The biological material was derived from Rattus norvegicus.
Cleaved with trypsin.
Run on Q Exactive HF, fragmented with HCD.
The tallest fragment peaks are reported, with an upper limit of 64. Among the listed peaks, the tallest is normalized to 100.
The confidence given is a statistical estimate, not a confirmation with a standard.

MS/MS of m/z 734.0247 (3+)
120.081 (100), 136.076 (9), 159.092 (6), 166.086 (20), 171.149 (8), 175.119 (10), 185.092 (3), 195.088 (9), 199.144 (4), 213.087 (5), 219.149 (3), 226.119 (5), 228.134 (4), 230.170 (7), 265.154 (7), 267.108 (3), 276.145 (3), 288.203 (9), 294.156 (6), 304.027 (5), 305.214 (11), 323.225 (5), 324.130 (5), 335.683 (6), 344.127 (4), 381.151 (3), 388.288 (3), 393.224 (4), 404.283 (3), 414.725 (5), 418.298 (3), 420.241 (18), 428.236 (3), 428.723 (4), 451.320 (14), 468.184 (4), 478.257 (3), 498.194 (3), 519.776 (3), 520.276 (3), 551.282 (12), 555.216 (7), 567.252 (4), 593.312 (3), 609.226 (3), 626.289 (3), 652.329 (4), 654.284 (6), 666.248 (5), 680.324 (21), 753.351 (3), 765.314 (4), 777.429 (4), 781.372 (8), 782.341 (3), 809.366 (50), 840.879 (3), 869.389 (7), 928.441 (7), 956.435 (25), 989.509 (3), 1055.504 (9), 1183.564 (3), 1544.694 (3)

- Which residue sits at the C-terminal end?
  F (phenylalanine).

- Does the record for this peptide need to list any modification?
  Yes, it has a TMTpro tag on the N-terminus.

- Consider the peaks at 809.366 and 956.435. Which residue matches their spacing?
  A gap of 147.069 fits phenylalanine (F), residue mass 147.068.

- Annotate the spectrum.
  y1 166.086, y2 265.154, b1 420.241, b2 551.282, b3 680.324, b4 809.366, b5 956.435, b6 1055.504, b7 1183.564, b12^2+ 840.879, b13^2+ 869.389, a3 652.329, a4 781.372, a5 928.441, int(VV-CO) 171.149, int(HG) 195.088, int(VV) 199.144, int(VQ) 228.134, int(EH) 267.108, int(HGV) 294.156, int(GEH) 324.130, int(GEHG) 381.151, int(HGVV) 393.224, immonium F 120.081, cleaved tag 305.214

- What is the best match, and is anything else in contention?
  [TMTpro]-DMEEFVQSSGEHGVVVF (confidence 99%)

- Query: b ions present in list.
  b1, b2, b3, b4, b5, b6, b7, b12 and b13.

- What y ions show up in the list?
  y1 and y2.

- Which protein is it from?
  UDP-glucuronosyltransferase 2B2 (Ugt2b, P08541), residues 292 to 308 (other genes whose proteins hold it: 3).